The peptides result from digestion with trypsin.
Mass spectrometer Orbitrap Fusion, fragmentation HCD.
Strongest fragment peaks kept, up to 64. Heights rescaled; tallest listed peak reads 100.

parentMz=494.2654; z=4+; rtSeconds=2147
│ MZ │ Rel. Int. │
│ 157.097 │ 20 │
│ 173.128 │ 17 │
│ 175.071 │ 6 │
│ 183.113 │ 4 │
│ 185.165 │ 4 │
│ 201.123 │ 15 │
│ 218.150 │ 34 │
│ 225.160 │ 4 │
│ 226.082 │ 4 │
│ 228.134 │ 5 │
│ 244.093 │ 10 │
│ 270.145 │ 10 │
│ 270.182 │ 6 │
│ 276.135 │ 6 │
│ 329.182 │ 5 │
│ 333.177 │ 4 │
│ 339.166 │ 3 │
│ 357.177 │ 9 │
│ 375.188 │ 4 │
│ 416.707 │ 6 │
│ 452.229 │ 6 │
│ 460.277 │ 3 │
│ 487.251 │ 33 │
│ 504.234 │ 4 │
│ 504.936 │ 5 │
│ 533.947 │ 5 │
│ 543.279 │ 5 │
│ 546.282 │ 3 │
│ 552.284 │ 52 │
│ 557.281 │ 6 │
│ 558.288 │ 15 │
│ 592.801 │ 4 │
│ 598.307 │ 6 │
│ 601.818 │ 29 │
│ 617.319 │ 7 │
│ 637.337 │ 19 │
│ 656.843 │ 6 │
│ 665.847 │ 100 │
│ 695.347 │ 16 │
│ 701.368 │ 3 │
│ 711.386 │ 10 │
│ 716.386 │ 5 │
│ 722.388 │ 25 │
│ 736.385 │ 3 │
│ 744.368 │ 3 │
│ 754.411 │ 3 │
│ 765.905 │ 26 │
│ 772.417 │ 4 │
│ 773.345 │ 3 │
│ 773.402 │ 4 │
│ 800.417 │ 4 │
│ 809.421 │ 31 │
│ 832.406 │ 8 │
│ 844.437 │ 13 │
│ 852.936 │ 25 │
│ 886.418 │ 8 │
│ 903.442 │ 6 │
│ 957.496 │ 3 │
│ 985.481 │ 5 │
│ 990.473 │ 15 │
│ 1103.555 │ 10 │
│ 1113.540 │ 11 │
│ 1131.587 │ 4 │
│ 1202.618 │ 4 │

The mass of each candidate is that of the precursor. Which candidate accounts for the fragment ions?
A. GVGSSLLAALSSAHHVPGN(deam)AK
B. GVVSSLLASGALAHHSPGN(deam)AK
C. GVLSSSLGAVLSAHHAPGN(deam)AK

Pick C, GVLSSSLGAVLSAHHAPGN(deam)AK. The number of matched b and y ions is 4 for A, 6 for B and 23 for C.

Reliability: secure
Fragment ions: 218.150 is y(2)+; 333.177 is y(3)+; 487.251 is y(5)+; 558.288 is y(6)+; 695.347 is y(7)+; 832.406 is y(8)+; 416.707 is y(8)++; 903.442 is y(9)+; 452.229 is y(9)++; 990.473 is y(10)+; 1103.555 is y(11)+; 552.284 is y(11)++; 1202.618 is y(12)+; 601.818 is y(12)++; 637.337 is y(13)++; 665.847 is y(14)++; 722.388 is y(15)++; 765.905 is y(16)++; 809.421 is y(17)++; 852.936 is y(18)++; 157.097 is b(2)+; 270.182 is b(3)+; 772.417 is b(9)+; 201.123 is y(2)-NH3+; 886.418 is y(9)-NH3+; 543.279 is y(11)-H2O++; 656.843 is y(14)-H2O++; 800.417 is y(17)-H2O++; 754.411 is b(9)-H2O+; 175.071 is SS internal; 228.134 is GAV internal; 244.093 is GN(deam)A internal; 329.182 is SLGA internal; 375.188 is LSSS internal